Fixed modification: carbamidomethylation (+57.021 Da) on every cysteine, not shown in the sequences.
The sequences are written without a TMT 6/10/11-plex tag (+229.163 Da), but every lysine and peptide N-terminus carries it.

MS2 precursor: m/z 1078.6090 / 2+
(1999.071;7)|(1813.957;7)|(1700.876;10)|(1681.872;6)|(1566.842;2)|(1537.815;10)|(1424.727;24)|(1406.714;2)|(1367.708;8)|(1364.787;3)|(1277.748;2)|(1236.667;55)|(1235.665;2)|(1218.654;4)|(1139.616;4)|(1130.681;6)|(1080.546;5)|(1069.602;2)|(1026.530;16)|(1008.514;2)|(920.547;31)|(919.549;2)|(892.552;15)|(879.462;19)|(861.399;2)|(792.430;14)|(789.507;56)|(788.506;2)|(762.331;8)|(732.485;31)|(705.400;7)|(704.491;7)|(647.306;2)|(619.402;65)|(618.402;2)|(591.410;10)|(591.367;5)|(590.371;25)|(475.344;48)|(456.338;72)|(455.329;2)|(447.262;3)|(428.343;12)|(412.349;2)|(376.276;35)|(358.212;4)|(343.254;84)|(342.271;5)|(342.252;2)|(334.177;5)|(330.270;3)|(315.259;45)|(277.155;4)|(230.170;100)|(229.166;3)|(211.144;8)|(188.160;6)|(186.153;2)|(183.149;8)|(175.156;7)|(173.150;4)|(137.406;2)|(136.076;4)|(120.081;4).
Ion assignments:
m/z 376.28: y1 +K
m/z 475.34: y2 +V
m/z 590.37: y3 +D
m/z 705.40: y4 +D
m/z 792.43: y5 +S
m/z 879.46: y6 +S
m/z 1026.53: y7 +F
m/z 1139.62: y8 +L
m/z 1236.67: y9 +P
m/z 1367.71: y10 +M
m/z 1424.73: y11 +G
m/z 1537.82: y12 +L
m/z 1700.88: y13 +Y
m/z 1813.96: y14 +I
m/z 343.25: b1 +I
m/z 456.34: b2 +I
m/z 619.40: b3 +Y
m/z 732.49: b4 +L
m/z 789.51: b5 +G
m/z 920.55: b6 +M
m/z 1130.68: b8 +PL
m/z 1277.75: b9 +F
m/z 1364.79: b10 +S
m/z 1566.84: b12 +SD
m/z 1681.87: b13 +D
m/z 1008.51: y7-H2O
m/z 1218.65: y9-H2O
m/z 1406.71: y11-H2O
m/z 315.26: a1
m/z 428.34: a2
m/z 591.41: a3
m/z 704.49: a4
m/z 892.55: a6
m/z 1069.60: parent-H2O++
m/z 183.15: internal PL-CO
m/z 211.14: internal PL
m/z 277.16: internal IY
m/z 334.18: internal YLG
m/z 358.21: internal PLF
m/z 447.26: internal IYLG
m/z 647.31: internal PLFSSD
m/z 120.08: immonium F
m/z 136.08: immonium Y
m/z 230.17: cleaved tag
m/z 591.37: y3 isotope
Leading candidate: IIYLGMPLFSSDDVK
Probability correct: 0.99
Calculated mass: 2155.2005 Da | Error: +1.4 ppm | Matched intensity: 93% | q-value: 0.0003 | Measured neutral mass: 2155.203 Da | Residues the ladder does not order: none

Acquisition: This one is from Synechococcus elongatus PCC 7942 = FACHB-805. The sample: strain: PCC 7942; time: dawn; extract: insoluble pellet fraction. Digestion protease: trypsin. Fragment spectra were generated by HCD and measured on Orbitrap Fusion Lumos.